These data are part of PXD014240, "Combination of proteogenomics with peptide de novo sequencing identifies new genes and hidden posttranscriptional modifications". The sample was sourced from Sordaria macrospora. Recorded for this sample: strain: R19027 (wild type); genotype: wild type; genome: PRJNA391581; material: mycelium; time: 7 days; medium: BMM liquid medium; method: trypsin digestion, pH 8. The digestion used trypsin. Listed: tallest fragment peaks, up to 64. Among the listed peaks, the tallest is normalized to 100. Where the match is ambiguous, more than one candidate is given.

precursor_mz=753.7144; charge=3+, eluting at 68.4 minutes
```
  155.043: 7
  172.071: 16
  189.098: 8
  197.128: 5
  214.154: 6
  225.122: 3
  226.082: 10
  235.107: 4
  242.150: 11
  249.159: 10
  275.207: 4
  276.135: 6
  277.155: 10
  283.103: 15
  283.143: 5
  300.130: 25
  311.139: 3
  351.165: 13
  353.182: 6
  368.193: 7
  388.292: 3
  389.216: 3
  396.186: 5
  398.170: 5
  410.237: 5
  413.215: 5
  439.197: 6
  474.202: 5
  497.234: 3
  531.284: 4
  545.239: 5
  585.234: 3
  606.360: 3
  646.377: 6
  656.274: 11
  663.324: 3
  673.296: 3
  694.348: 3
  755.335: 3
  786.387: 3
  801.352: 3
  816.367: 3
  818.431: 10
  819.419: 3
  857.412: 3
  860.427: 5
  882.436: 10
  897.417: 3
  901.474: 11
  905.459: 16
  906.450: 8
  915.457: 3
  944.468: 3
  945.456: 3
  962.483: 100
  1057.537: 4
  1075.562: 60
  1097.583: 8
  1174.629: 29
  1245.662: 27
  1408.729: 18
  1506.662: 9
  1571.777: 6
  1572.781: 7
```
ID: GNQLQFYYAVLGSGDEELKK 99%
Calculated mass: 2258.1219 Da
Mass error: -0.2 ppm
Matched intensity: 71%
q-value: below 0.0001
Protein match: Beta-xylosidase C-terminal Concanavalin A-like domain-containing protein (SMACR_07274, A0A8S8ZNQ9)
Position in protein: 460-479
Protein's organism: Sordaria macrospora
Neutral mass: 2258.121 Da
Order not shown by the fragments: G1-N2, Q5-F6, G14-D15
Annotation:
```
  155.043: 7 [b2-NH3]
  172.071: 16 [b2]
  189.098: 8 [?]
  197.128: 5 [?]
  214.154: 6 [QL-CO internal]
  225.122: 3 [?]
  226.082: 10 [?]
  235.107: 4 [YA internal]
  242.150: 11 [QL internal]
  249.159: 10 [?]
  275.207: 4 [y2]
  276.135: 6 [QF internal]
  277.155: 10 [?]
  283.103: 15 [b3-NH3]
  283.143: 5 [FY-CO internal]
  300.130: 25 [b3]
  311.139: 3 [FY internal]
  351.165: 13 [?]
  353.182: 6 [?]
  368.193: 7 [?]
  388.292: 3 [y3]
  389.216: 3 [LQF internal]
  396.186: 5 [b4-NH3]
  398.170: 5 [YYA internal]
  410.237: 5 [?]
  413.215: 5 [b4]
  439.197: 6 [QFY internal]
  474.202: 5 [FYY internal]
  497.234: 3 [?]
  531.284: 4 [?]
  545.239: 5 [FYYA internal]
  585.234: 3 [?]
  606.360: 3 [?]
  646.377: 6 [y5]
  656.274: 11 [?]
  663.324: 3 [?]
  673.296: 3 [?]
  694.348: 3 [?]
  755.335: 3 [?]
  786.387: 3 [y14^2]
  801.352: 3 [?]
  816.367: 3 [?]
  818.431: 10 [y7]
  819.419: 3 [?]
  857.412: 3 [?]
  860.427: 5 [?]
  882.436: 10 [?]
  897.417: 3 [?]
  901.474: 11 [?]
  905.459: 16 [y8]
  906.450: 8 [?]
  915.457: 3 [y16-NH3^2]
  944.468: 3 [y9-H2O]
  945.456: 3 [y9-NH3]
  962.483: 100 [y9]
  1057.537: 4 [y10-H2O]
  1075.562: 60 [y10]
  1097.583: 8 [?]
  1174.629: 29 [y11]
  1245.662: 27 [y12]
  1408.729: 18 [y13]
  1506.662: 9 [?]
  1571.777: 6 [y14]
  1572.781: 7 [y14 M+1]
```